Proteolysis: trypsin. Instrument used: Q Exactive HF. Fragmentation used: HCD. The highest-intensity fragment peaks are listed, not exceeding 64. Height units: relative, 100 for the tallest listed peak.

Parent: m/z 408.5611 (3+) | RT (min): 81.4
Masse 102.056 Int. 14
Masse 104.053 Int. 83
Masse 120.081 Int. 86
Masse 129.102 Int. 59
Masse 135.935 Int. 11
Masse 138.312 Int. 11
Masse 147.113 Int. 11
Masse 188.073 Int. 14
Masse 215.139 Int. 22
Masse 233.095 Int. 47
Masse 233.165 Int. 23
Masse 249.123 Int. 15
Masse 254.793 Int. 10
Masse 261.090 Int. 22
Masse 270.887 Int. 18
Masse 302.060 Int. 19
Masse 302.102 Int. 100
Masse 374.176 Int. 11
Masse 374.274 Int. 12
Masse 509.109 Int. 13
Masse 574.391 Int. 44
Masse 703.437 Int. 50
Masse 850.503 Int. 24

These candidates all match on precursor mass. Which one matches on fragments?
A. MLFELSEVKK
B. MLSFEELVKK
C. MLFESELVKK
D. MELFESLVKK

D, namely MELFESLVKK. Count the b and y ions that match: 3 for A, 2 for B, 3 for C and 7 for D.

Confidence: 0.99
Interpreted peaks:
* 102.056 = imm(E)
* 104.053 = imm(M)
* 120.081 = imm(F)
* 129.102 = y1-H2O+
* 147.113 = y1+
* 233.095 = a2+
* 261.090 = b2+
* 374.176 = b3+
* 374.274 = y3+
* 574.391 = y5+
* 703.437 = y6+
* 850.503 = y7+